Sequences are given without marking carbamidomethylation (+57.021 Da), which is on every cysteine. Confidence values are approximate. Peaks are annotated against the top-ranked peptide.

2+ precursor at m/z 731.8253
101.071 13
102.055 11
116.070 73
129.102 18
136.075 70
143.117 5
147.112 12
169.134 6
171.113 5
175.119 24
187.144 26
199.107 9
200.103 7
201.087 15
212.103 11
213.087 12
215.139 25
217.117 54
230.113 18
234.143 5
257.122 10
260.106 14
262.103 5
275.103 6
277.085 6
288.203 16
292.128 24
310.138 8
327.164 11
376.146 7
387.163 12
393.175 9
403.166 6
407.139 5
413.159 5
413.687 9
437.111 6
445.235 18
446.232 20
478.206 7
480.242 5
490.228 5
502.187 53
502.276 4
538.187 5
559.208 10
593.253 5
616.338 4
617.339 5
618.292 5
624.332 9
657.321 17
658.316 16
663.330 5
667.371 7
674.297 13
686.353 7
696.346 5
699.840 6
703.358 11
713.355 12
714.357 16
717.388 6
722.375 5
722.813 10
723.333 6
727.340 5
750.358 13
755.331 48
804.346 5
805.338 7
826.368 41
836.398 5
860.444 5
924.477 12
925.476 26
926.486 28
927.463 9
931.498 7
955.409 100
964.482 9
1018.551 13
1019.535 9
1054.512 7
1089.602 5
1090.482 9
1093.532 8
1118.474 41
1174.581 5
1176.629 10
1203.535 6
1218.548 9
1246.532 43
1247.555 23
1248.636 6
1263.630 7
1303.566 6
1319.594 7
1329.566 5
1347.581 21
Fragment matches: {"101.071": "Imm-Q", "102.055": "Imm-E", "116.070": "y1", "136.075": "Imm-Y", "143.117": "int. VA-CO", "171.113": "int. VA", "199.107": "y2-H2O", "201.087": "int. AE", "212.103": "int. QT-H2O", "217.117": "y2", "230.113": "int. QT", "292.128": "int. YQ", "327.164": "y3-H2O", "387.163": "b3", "393.175": "int. YQT", "413.687": "b8 2+", "478.206": "b9 2+", "490.228": "y4-H2O", "502.187": "b4", "559.208": "b5", "674.297": "b12 2+", "722.813": "prec-H2O 2+", "727.340": "a7", "755.331": "b7", "826.368": "b8", "955.409": "b9", "1090.482": "a10", "1118.474": "b10", "1246.532": "b11", "1329.566": "b12-H2O", "1347.581": "b12"}
Assignment: RDDN[Deamidated]GPVAEYQTP (0.99)
Modifications: deamidation on N4
Formula: C61H91N17O25
Theoretical neutral mass: 1461.6372 Da
Mass error: -0.8 ppm
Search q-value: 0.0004
Precursor neutral mass: 1461.636 Da

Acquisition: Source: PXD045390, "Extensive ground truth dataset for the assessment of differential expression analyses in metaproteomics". The digest was prepared with trypsin. Instrument: Orbitrap Exploris 480 (fragmentation by HCD).